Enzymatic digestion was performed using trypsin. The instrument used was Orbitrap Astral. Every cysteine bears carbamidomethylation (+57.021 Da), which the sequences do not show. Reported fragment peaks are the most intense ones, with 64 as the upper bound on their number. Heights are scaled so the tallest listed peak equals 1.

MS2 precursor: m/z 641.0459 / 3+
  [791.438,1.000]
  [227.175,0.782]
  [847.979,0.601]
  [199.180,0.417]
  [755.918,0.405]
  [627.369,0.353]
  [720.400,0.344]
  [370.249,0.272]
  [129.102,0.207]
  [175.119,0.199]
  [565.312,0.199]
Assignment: ILIAAADGSLAADVRPLVR - probable
Modified residues: none; Share of listed intensity explained: 92%; Observed mass: 1920.116 Da
Fragment annotation: y1+ (175.119); y6++ (370.249); y12++ (627.369); y14++ (720.400); y15++ (755.918); y16++ (791.438); y17++ (847.979); b2+ (227.175); a2+ (199.180)